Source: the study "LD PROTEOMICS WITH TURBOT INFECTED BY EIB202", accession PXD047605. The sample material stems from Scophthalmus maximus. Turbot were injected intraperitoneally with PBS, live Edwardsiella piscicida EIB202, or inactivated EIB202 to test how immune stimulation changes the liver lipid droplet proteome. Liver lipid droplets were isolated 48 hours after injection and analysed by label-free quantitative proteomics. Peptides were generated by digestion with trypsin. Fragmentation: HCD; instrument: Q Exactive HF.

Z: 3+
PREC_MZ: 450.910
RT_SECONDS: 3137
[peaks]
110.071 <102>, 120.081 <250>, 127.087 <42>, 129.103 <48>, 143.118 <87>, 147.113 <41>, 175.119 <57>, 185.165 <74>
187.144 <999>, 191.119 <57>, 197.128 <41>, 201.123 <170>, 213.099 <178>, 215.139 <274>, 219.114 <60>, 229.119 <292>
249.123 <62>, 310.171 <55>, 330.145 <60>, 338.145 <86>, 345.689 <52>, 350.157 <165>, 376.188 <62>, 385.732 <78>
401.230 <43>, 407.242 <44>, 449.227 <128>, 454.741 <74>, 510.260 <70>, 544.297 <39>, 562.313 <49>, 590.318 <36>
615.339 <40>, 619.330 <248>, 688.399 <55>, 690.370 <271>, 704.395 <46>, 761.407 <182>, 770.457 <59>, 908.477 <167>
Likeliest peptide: TLVEFAAGLVHHG
Assignment confidence: 0.99
Modified residues: none | Elemental formula: C62H95N17O17 | Monoisotopic mass: 1349.7092 Da | From protein: Cytosol aminopeptidase (lap3, A0A6A4T1X4) | Taxon: Scophthalmus maximus | Measured neutral mass: 1349.708 Da | Order not shown by the fragments: T1-L2, V3-E4, H12-G13
Peak identities: imm. H at 110.071, imm. F at 120.081, a2 at 187.144, int(FA-CO) at 191.119, b2-H2O at 197.128, int(VE-CO) at 201.123, y2 at 213.099, b2 at 215.139, int(FA) at 219.114, int(VE) at 229.119, y6(2+) at 310.171, y7(2+) at 345.689, y3 at 350.157, int(VEF) at 376.188, int(GLVH) at 407.242, y4 at 449.227, y9(2+) at 454.741, y10-H2O(2+) at 510.260, y5 at 562.313, b5 at 590.318, y6 at 619.330, y7 at 690.370, y8 at 761.407, y9 at 908.477